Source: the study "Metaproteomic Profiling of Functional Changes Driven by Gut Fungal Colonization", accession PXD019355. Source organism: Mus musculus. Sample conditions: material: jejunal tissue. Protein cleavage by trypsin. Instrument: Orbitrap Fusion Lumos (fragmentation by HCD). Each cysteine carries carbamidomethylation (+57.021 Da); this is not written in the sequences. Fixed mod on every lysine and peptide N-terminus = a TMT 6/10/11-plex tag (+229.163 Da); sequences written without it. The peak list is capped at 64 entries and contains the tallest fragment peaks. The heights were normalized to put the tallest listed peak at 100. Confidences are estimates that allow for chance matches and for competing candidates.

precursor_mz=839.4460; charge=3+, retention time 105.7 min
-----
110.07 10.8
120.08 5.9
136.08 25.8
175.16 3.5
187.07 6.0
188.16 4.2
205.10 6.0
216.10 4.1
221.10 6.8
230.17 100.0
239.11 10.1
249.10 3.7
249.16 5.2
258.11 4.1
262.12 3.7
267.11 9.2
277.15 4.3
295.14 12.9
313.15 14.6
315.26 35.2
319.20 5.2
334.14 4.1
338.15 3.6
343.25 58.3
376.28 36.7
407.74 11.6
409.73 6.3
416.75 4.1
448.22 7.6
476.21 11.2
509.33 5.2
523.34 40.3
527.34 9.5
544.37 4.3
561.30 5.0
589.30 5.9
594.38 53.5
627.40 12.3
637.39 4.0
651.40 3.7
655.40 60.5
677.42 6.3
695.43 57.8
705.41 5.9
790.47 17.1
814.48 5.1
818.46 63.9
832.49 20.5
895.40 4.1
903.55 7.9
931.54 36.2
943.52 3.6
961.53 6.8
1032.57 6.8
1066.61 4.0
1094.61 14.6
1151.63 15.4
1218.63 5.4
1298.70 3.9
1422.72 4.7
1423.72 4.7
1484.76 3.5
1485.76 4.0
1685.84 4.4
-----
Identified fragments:
376.28: y1 +K
523.34: y2 +F
594.38: y3 +A
695.43: y4 +T
832.49: y5 +H
416.75: y5(2+)
961.53: y6 +E
1032.57: y7 +A
1218.63: y9 +GE
1422.72: y11 +GF
343.25: b1 +L
527.34: b3 +PS
655.40: b4 +Q
818.46: b5 +Y
931.54: b6 +L
1094.61: b7 +Y
1151.63: b8 +G
1298.70: b9 +F
1484.76: b11 +GE
677.42: y4-18
814.48: y5-18
407.74: y5-18(2+)
943.52: y6-18
509.33: b3-18
637.39: b4-18
315.26: a1
627.40: a4
790.47: a5
903.55: a6
1066.61: a7
187.07: int GE
205.10: int GF
216.10: int SQ
221.10: int HT-18
239.11: int HT
249.10: int EH-18
249.16: int YL-28
258.11: int GEA
262.12: int GFG
267.11: int EH
277.15: int YL
295.14: int PSQ-18
313.15: int PSQ
334.14: int FGE
338.15: int AEH
476.21: int PSQY
589.30: int PSQYL
110.07: immonium H
120.08: immonium F
136.08: immonium Y
230.17: tag ion
1423.72: y11+i
1485.76: b11+i
Candidate peptides: {"LPSQYLYGFGEAEHTAFK": 0.99}
Modified residues: only the fixed ones
Precursor error: +0.3 ppm
Matched intensity: 94%
Taxon: Mus musculus
Stretches of unproven order: P2-S3, G10-E11